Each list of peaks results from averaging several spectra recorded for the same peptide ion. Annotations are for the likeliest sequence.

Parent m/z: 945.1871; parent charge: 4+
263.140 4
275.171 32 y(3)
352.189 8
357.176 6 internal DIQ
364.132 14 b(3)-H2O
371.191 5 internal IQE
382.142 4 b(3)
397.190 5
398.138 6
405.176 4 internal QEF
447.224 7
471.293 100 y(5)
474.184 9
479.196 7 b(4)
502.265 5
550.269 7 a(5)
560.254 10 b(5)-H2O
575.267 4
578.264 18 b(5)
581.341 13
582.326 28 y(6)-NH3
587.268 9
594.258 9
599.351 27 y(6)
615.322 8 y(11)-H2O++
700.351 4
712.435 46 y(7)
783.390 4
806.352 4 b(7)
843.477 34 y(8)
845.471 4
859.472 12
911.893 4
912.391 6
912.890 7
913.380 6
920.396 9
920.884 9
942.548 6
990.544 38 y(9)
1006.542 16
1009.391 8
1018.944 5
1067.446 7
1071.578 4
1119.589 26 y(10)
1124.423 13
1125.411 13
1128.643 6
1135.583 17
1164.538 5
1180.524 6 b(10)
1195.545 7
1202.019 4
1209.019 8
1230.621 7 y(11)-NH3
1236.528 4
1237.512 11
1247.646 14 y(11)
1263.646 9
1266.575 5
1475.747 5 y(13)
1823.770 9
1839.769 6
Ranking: {"YSMPVPMM[Oxidation]NIIN[Deamidated]GGEHADN[Deamidated]NVDIQEFMIQPVGAK": "unlikely", "YSMPVPMM[Oxidation]NIIN[Deamidated]GGEHADNN[Deamidated]VDIQEFMIQPVGAK": "unlikely", "YSMPVPM[Oxidation]MNIIN[Deamidated]GGEHADN[Deamidated]NVDIQEFMIQPVGAK": "unlikely", "YSMPVPMM[Oxidation]NIINGGEHADN[Deamidated]N[Deamidated]VDIQEFMIQPVGAK": "unlikely"}
Protein: Enolase (eno, P0A6P9)
Taxon: Escherichia coli

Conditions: The specimen is from Escherichia coli. The experiment used HCD for fragmentation.